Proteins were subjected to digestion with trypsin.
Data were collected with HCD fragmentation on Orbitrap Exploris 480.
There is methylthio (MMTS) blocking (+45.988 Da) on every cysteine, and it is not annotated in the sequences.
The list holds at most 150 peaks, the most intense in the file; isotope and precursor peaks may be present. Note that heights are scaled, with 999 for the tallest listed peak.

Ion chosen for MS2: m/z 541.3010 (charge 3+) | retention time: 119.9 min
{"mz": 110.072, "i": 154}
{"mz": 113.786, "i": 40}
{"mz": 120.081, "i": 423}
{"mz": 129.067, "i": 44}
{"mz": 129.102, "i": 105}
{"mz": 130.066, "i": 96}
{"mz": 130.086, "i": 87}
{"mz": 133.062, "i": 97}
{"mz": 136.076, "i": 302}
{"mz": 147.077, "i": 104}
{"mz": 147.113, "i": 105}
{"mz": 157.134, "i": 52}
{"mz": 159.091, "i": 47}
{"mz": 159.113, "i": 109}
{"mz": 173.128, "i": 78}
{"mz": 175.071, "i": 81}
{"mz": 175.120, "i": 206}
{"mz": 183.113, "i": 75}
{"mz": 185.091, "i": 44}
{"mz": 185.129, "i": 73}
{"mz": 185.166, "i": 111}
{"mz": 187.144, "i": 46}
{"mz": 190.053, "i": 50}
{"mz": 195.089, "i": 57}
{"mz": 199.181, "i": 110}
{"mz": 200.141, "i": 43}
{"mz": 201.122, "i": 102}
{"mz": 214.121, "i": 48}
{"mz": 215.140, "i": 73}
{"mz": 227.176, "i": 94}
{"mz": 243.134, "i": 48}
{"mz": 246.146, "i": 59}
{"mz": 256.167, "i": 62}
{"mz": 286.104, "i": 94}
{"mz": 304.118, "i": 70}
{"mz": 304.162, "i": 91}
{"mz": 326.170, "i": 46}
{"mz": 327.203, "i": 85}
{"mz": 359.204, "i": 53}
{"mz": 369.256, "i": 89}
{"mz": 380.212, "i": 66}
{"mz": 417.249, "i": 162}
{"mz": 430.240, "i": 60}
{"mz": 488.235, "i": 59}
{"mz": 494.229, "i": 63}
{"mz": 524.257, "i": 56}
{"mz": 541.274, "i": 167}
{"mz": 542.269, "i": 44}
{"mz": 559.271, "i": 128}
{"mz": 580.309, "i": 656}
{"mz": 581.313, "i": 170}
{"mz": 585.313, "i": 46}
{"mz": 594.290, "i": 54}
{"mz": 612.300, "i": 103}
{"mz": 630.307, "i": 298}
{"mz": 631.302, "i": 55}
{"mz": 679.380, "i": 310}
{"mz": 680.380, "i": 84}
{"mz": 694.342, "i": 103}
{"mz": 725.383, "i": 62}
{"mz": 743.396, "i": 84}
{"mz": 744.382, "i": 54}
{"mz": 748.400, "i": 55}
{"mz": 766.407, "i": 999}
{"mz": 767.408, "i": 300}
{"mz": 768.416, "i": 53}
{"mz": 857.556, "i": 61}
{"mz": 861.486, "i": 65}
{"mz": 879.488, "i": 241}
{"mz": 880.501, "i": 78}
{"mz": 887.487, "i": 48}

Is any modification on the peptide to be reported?
Modifications to report: none.

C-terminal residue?
Arginine, written R.

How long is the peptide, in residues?
15 amino acid residues.

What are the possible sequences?
SSELAAALLSVYLER
Reliability: 99%

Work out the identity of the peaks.
136.08 immonium Y, 147.08 a2, 157.13 internal LA-CO, 173.13 internal LS-CO, 175.07 b2, 175.12 y1, 183.11 internal LS-H2O, 185.13 internal LA, 199.18 internal LL-CO, 201.12 internal LS, 214.12 internal AAA, 215.14 internal EL-CO, 227.18 internal LL, 243.13 internal EL, 256.17 internal LAA, 286.10 b3-H2O, 304.12 b3, 304.16 y2, 327.20 internal LAAA, 417.25 y3, 488.24 b5, 559.27 b6, 580.31 y4, 581.31 y4 iso1, 612.30 b7-H2O, 630.31 b7, 679.38 y5, 680.38 y5 iso1, 725.38 b8-H2O, 743.40 b8, 748.40 y6-H2O, 766.41 y6, 767.41 y6 iso1, 768.42 y6 iso2, 861.49 y7-H2O, 879.49 y7